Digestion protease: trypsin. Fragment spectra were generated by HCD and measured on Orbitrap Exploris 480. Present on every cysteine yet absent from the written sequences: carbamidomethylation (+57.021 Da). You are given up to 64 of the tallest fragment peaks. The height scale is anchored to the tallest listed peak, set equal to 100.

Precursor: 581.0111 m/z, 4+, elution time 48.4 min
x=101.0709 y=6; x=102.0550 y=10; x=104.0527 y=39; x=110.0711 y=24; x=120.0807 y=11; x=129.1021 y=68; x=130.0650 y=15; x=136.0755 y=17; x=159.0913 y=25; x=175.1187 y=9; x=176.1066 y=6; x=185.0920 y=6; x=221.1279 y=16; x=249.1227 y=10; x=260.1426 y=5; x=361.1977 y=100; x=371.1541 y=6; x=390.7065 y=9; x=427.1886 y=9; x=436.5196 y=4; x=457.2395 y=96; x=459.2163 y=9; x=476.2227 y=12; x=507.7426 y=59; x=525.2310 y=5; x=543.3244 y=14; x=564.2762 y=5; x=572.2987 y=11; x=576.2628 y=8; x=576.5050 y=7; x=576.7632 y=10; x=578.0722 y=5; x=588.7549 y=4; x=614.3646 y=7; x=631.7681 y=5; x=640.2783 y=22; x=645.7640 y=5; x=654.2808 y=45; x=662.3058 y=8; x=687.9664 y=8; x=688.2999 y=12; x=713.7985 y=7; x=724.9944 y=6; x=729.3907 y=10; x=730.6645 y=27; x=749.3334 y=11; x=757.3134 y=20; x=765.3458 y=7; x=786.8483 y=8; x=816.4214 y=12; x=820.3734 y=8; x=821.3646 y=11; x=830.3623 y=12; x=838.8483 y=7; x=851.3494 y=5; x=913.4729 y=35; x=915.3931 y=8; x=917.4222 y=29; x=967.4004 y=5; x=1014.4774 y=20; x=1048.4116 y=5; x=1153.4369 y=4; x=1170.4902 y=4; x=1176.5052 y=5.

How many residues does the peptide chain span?
It contains 18 residues.

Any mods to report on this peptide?
No reportable modification.

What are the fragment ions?
101.0709: immonium Q
102.0550: immonium E
104.0527: immonium M
110.0711: immonium H
136.0755: immonium Y
159.0913: immonium W
175.1187: y1
260.1426: b2
361.1977: y2
436.5196: b10+++
459.2163: y7++
476.2227: y3
507.7426: y8++
576.5050: p-H2O++++
645.7640: b10-NH3++
654.2808: b10++
662.3058: y4
687.9664: y16+++
688.2999: y16+++ 13C
713.7985: y11++
730.6645: y17+++
749.3334: y5
757.3134: y12++
786.8483: b13++
820.3734: y6
821.3646: b14-H2O++
830.3623: b14++
838.8483: y13++
917.4222: y7
967.4004: y15++
1014.4774: y8
1170.4902: b9

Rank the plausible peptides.
MKKEQYSCDHPPASWDWR - 99%